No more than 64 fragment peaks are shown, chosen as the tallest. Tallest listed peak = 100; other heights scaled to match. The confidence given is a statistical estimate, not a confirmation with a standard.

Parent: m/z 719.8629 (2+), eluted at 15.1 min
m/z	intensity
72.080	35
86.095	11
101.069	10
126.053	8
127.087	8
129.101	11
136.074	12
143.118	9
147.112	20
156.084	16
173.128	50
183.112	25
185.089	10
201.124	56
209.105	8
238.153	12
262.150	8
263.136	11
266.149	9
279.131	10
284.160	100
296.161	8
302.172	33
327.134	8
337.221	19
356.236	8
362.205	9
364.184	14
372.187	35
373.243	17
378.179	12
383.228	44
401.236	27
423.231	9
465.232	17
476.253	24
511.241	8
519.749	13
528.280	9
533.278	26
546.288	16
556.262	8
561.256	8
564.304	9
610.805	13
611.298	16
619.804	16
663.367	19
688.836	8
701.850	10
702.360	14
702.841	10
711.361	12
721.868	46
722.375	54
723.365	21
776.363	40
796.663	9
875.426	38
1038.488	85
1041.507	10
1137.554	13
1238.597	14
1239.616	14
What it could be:
#1 VTTVYVNEGPTMK (confidence 0.99)
Modified residues: none | Elemental formula: C63H103N15O21S | Calculated monoisotopic mass: 1437.7174 Da | Bond coverage: 8 of 12 | Protein match: Large ribosomal subunit protein uL22 (rplV, G4STL3) | Location: 71-83 | Precursor neutral mass: 1437.711 Da
What each peak is:
147.112: y1
476.253: y4
533.278: y5
776.363: y7
875.426: y8
1038.488: y9
519.749: y9^2
1137.554: y10
1238.597: y11
619.804: y11^2
201.124: b2
302.172: b3
401.236: b4
564.304: b5
663.367: b6
129.101: y1-H2O
511.241: y9-NH3^2
610.805: y11-H2O^2
611.298: y11-NH3^2
183.112: b2-H2O
284.160: b3-H2O
383.228: b4-H2O
546.288: b5-H2O
173.128: a2
373.243: a4
711.361: precursor-NH3^2
263.136: int(VY)
362.205: int(VYV)
364.184: int(TVY)
465.232: int(TTVY)
72.080: imm. V
136.074: imm. Y

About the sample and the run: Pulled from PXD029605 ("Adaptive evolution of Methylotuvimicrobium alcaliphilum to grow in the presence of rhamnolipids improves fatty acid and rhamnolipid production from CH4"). Sample source (organism): Methylotuvimicrobium alcaliphilum 20Z. Recorded for this sample: material: cells; medium: Pi medium with methane. Enzyme used for proteolysis: trypsin. For these measurements the instrument was 6550 iFunnel Q-TOF LC/MS.